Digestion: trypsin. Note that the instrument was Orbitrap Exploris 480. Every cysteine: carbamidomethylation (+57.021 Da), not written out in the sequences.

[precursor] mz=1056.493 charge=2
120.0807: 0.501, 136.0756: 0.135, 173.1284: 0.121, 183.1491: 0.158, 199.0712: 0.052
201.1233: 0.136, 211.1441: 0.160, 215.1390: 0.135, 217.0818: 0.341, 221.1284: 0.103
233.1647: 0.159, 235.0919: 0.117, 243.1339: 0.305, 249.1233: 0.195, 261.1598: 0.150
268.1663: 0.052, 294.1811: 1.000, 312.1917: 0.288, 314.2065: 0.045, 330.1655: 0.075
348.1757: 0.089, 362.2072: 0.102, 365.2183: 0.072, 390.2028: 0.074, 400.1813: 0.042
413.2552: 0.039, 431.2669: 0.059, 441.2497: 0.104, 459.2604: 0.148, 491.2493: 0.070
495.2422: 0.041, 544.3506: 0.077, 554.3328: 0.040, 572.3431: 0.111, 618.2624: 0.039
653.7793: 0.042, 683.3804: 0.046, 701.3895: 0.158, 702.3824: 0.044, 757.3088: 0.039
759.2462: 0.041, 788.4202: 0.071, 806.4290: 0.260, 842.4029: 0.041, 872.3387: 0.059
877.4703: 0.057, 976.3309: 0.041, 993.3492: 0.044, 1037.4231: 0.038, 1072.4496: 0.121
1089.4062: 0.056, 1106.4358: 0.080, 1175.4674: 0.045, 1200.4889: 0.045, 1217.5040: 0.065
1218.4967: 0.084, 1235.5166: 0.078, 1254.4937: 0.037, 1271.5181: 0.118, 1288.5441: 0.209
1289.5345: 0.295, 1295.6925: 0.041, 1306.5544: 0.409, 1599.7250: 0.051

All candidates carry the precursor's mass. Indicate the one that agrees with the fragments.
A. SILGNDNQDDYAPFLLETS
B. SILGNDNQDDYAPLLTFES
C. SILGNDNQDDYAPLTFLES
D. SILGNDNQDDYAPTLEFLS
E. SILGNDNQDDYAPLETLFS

Choose C, SILGNDNQDDYAPLTFLES. Matched b and y fragment ions: 8 for A, 9 for B, 11 for C, 9 for D and 8 for E.

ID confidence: very high, 99%
Labelled peaks:
y2	235.09
y3	348.18
y4	495.24
y7	806.43
y8	877.47
b2	201.12
b3	314.21
b8	842.40
b10	1072.45
b11	1235.52
b12	1306.55
y2-H2O	217.08
y3-H2O	330.17
y7-H2O	788.42
b11-H2O	1217.50
b11-NH3	1218.50
b12-H2O	1288.54
b12-NH3	1289.53
b15-H2O	1599.73
a2	173.13
int(PL-CO)	183.15
int(PL)	211.14
int(LT)	215.14
int(TF-CO)	221.13
int(FL-CO)	233.16
int(LE)	243.13
int(TF)	249.12
int(FL)	261.16
int(PLT-H2O)	294.18
int(PLT)	312.19
int(LTF)	362.21
int(FLE)	390.20
int(LGND)	400.18
int(PLTF)	459.26
int(TFLE)	491.25
int(PLTFL)	572.34
int(PLTFLE)	701.39
imm. F	120.08
imm. Y	136.08